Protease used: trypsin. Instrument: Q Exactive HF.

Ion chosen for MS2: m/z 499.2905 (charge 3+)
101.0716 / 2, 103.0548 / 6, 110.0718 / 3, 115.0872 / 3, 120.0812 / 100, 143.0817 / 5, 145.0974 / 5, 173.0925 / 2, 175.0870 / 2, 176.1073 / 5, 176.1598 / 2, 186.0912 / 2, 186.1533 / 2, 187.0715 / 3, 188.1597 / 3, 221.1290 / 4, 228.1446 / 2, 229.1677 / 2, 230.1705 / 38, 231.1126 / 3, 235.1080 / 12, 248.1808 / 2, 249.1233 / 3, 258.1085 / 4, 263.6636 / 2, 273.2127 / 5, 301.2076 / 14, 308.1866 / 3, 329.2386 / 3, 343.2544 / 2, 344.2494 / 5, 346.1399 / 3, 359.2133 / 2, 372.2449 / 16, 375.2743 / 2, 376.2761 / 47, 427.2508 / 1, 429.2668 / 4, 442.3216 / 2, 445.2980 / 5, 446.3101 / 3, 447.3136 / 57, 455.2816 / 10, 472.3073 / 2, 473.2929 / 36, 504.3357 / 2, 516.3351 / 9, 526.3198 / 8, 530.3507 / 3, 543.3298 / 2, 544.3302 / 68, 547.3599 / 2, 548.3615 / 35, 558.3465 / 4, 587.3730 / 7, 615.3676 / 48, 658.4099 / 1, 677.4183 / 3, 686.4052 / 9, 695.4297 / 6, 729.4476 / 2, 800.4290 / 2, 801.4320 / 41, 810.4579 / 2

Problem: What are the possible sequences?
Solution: [TMT6plex]-AATAAADFTAK[TMT6plex], 99%

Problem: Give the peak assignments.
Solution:
* 115.09 = int. AA-CO
* 120.08 = Imm-F
* 143.08 = int. AA
* 145.10 = int. AT-CO
* 173.09 = int. AT
* 187.07 = int. AD
* 221.13 = int. FT-CO
* 230.17 = whole tag
* 231.11 = int. FT-H2O
* 249.12 = int. FT
* 258.11 = int. AAD
* 273.21 = a1
* 301.21 = b1
* 344.25 = a2
* 372.24 = b2
* 376.28 = y1
* 445.30 = a3
* 447.31 = y2
* 455.28 = b3-H2O
* 473.29 = b3
* 516.34 = a4
* 526.32 = b4-H2O
* 530.35 = y3-H2O
* 544.33 = b4
* 548.36 = y3
* 587.37 = a5
* 615.37 = b5
* 658.41 = a6
* 677.42 = y4-H2O
* 686.41 = b6
* 695.43 = y4
* 801.43 = b7
* 810.46 = y5

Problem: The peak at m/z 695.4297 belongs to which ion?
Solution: What appears at m/z 695.4297 is y4, namely the last 4 residues (FTAK), charge 1+.